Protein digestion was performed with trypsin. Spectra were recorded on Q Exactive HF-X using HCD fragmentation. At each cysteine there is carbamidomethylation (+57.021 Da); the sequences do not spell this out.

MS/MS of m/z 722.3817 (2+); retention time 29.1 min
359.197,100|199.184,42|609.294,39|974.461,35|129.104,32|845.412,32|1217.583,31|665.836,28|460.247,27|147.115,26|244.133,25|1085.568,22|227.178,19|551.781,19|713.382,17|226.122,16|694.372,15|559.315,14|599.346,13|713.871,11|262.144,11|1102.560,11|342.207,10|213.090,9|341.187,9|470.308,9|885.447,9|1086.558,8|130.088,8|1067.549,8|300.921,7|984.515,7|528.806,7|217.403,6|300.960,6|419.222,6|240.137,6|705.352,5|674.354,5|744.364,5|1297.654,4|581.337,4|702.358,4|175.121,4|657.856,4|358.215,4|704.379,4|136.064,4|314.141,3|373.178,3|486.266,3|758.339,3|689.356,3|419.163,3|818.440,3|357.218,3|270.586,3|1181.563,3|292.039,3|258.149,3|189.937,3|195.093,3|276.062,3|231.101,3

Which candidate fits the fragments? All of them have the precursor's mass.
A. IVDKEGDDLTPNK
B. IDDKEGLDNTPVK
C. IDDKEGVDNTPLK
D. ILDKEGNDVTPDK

Final answer: D, ILDKEGNDVTPDK. Totals of matched b and y ions: 3 for A, 2 for B, 2 for C and 17 for D.

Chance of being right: 0.99
Peak assignments: 147.115 y1, 262.144 y2, 359.197 y3, 460.247 y4, 559.315 y5, 845.412 y8, 974.461 y9, 1102.560 y10, 551.781 y10 2+, 1217.583 y11, 609.294 y11 2+, 665.836 y12 2+, 227.178 b2, 342.207 b3, 470.308 b4, 599.346 b5, 885.447 b8, 984.515 b9, 1085.568 b10, 1297.654 b12, 129.104 y1-H2O, 130.088 y1-NH3, 244.133 y2-H2O, 341.187 y3-H2O, 581.337 b5-H2O, 1067.549 b10-H2O, 199.184 a2, 713.382 parent-H2O 2+, 713.871 parent-NH3 2+, 213.090 internal-PD, 240.137 internal-KE-H2O, 258.149 internal-KE, 314.141 internal-TPD, 357.218 internal-LDK, 373.178 internal-DKE, 486.266 internal-LDKE